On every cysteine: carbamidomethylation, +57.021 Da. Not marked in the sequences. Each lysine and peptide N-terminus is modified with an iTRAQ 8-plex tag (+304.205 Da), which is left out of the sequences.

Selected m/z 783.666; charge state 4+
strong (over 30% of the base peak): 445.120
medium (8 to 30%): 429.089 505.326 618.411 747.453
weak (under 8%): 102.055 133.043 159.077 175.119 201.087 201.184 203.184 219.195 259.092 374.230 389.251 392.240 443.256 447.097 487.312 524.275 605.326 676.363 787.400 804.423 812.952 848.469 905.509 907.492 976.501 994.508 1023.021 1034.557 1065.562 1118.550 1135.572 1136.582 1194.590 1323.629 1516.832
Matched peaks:
175.119	y1
389.251	y3
605.326	y5
676.363	y6
804.423	y7
1135.572	y9
812.952	y11^2+
848.469	y12^2+
392.240	b1
505.326	b2
618.411	b3
747.453	b4
907.492	b5
994.508	b6
1065.562	b7
1194.590	b8
1323.629	b9
787.400	y7-NH3
1118.550	y9-NH3
487.312	b2-H2O
976.501	b6-H2O
102.055	E immonium
133.043	C(cam) immonium
1136.582	y9 M+1
Proposed peptide: SLLECSAEEIAGKW(+31.99)LQATDLTR
Estimated confidence: 0.90
Chemical formula: C121[13C]14H223N35[15N]2O45S
Calculated mass: 3130.6430 Da
Matched intensity: 39%
Backbone bonds with an ion: 17 of 21
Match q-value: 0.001
Order taken from the database: G12-K13, W14-L15, T18-D19, L20-T21

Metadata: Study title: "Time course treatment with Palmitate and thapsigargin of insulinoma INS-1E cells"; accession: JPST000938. The sample was taken from Rattus rattus. Recorded for this sample: material: INS-1E insulinoma cells; strain: INS-1E. The protease here was trypsin. Spectra were recorded on LTQ Orbitrap Velos using HCD fragmentation.